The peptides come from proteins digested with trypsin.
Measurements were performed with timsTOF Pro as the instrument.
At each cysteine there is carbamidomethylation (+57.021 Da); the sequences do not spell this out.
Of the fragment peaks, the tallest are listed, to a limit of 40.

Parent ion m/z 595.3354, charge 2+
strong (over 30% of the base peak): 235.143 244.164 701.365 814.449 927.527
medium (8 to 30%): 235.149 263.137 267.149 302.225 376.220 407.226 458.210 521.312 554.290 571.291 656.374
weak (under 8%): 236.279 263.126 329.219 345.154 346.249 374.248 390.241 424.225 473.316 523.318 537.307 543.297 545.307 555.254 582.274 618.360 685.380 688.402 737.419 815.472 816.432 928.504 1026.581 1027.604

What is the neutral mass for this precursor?
Multiplying (m/z − 1.00728) by 2 gives a neutral mass of 1188.656 Da.

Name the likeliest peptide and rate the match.
YVILFFYPK
Certainty: firm

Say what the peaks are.
927.527 (y7), 814.449 (y6), 701.365 (y5), 235.143 (a2), 244.164 (y2), 263.137 (b2), 376.220 (b3), 407.226 (y3), 554.290 (y4), 521.312 (int(ILFF)), 571.291 (int(LFFY)), 1026.581 (y8), 555.254 (int(FFYP)), 618.360 (b5-H2O)

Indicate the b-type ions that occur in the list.
b2 and b3.

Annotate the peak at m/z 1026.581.
Peak m/z 1026.581 -> y8: the last 8 residues (VILFFYPK), charge 1+.